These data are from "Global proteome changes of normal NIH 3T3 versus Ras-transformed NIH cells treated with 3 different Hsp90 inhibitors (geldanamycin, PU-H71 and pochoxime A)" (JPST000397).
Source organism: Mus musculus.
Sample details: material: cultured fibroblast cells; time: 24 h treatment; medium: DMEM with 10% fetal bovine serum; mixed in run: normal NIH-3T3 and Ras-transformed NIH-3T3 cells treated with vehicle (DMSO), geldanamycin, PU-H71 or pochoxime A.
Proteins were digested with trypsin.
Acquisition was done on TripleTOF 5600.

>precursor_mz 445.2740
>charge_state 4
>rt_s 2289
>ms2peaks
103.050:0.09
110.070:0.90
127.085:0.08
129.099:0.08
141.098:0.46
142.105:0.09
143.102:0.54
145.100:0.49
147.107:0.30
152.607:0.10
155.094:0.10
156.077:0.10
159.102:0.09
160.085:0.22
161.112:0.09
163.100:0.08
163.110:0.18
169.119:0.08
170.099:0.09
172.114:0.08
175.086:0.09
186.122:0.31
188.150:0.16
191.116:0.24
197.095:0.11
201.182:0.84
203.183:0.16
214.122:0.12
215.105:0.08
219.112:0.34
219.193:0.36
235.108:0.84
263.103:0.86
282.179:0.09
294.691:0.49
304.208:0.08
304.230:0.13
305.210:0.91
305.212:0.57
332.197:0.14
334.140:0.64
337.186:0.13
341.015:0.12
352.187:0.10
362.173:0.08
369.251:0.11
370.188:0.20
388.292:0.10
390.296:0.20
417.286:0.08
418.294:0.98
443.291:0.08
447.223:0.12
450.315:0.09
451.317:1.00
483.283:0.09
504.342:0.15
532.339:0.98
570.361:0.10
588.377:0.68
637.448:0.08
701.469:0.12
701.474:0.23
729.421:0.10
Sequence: [iTRAQ8plex]-LNVDFALIHK[iTRAQ8plex]
Certainty: firm
Calculated monoisotopic mass: 1777.0712 Da
Intensity explained: 41%
Bond coverage: 6 of 9
Identified fragments:
- 451.317: y1 +K[iTRAQ8plex]
- 588.377: y2 +H
- 294.691: y2++
- 701.469: y3 +I
- 443.291: y5++ +AL
- 418.294: b1 +[iTRAQ8plex]-L
- 532.339: b2 +N
- 570.361: y2-H2O
- 390.296: a1
- 504.342: a2
- 332.197: int(FAL)
- 334.140: int(DFA)
- 362.173: int(VDF)
- 447.223: int(DFAL)
- 110.070: H immonium
- 305.212: cleaved tag